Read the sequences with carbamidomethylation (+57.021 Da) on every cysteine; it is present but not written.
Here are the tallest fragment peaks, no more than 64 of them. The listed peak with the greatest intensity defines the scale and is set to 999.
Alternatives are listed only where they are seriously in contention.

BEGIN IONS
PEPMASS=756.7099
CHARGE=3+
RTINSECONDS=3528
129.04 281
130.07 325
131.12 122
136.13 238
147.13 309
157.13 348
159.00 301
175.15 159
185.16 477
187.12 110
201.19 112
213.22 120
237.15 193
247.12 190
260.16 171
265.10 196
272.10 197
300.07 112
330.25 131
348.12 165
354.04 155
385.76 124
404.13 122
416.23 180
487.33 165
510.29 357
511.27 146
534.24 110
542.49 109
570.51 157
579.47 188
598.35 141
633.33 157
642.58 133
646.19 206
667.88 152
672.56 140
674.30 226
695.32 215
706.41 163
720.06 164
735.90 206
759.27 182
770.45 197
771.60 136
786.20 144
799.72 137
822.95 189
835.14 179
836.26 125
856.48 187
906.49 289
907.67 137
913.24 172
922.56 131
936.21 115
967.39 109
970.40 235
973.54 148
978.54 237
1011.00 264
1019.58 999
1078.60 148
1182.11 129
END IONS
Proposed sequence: IASAM[Oxidation]AHDEGWLAEHM[Oxidation]LILK, 99%
Formula: C100H158N26O30S2 | Calculated monoisotopic mass: 2267.1079 Da | Cleavages seen: 10 of 19 | Source protein: Phosphoenolpyruvate carboxykinase [GTP] (pckG, A0QP32) | Position in protein: 235-254 | Species: Mycolicibacterium smegmatis | Neutral mass: 2267.108 Da | Order not fixed by the main ion series: I1-A2, A4-H7, D8-W11, A13-E14, M16-L17
Annotation: y(1)-NH3 at 130.07, y(1) at 147.13, a(2) at 157.13, imm(W) at 159.00, b(2) at 185.16, y(3)²⁺ at 187.12, y(2) at 260.16, b(3) at 272.10, y(6)²⁺ at 385.76, y(9)²⁺ at 542.49, y(5) at 633.33, y(6) at 770.45, y(13)²⁺ at 786.20, y(8) at 970.40

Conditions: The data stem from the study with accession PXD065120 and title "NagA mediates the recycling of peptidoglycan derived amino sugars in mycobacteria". Organism: Mycolicibacterium smegmatis. Experimental condition: material: whole cells; medium: Middlebrook 7H9; time: mid-exponential phase (OD600 0.8); genotype: nagA deletion mutant. Digestion was done with trypsin. Instrument for these spectra: Orbitrap Fusion. Low-resolution MS/MS; allow 0.5 m/z on fragment masses.